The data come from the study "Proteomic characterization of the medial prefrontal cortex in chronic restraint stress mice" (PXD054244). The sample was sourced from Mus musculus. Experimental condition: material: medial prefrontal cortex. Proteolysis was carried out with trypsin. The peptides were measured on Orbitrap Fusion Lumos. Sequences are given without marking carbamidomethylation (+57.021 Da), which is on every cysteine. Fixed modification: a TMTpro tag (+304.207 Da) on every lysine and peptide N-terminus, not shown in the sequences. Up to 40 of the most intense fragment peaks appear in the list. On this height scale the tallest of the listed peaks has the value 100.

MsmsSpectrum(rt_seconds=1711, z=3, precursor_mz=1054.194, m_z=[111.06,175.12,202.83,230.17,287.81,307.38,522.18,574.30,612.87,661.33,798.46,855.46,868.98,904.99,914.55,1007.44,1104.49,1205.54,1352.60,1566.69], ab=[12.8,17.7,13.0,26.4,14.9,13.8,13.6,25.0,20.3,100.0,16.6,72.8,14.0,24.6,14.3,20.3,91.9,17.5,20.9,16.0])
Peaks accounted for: 175.12 = y1+ | 574.30 = y5+ | 612.87 = b6++ | 661.33 = y6+ | 855.46 = b11++ | 904.99 = b12++ | 1007.44 = y10+ | 1104.49 = y11+ | 1205.54 = y12+ | 1352.60 = y13+ | 1566.69 = y15+
Plausible peptides:
1. SKEPSSPGTDDVFTPGSSDSPSSQR (90%)
Modified residues: only the fixed ones | Elemental formula: C120[13C]14H212N32[15N]4O51 | Calculated mass: 3159.5453 Da | Matched intensity: 75% | Bond coverage: 10 of 24 | Protein: Sodium/hydrogen exchanger 1 (Slc9a1, Q61165) | Species: Mus musculus